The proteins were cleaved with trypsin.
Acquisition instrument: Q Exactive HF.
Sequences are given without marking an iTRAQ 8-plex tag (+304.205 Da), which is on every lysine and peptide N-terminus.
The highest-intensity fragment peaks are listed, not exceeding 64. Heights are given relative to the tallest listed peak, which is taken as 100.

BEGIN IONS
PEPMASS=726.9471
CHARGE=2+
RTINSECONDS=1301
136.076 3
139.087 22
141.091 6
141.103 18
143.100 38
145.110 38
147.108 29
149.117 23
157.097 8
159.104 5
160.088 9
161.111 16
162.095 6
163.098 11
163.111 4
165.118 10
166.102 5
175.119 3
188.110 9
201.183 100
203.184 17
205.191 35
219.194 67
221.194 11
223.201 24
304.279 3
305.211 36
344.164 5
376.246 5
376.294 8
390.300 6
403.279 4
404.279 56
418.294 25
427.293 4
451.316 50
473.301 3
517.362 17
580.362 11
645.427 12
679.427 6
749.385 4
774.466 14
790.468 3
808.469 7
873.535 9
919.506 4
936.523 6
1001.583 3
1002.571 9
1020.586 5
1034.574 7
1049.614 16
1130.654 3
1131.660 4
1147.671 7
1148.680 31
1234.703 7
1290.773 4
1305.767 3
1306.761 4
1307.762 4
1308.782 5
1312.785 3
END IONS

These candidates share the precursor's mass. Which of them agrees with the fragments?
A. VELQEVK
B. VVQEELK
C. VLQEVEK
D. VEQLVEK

C, which is VLQEVEK.

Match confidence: 99%
Fragment assignments:
cleaved tag	305.21
b1	404.28
y1	451.32
b2	517.36
y2	580.36
b3	645.43
y3	679.43
b4	774.47
y4-18	790.47
y4	808.47
b5	873.54
y5-17	919.51
y5	936.52
b6	1002.57
y6	1049.61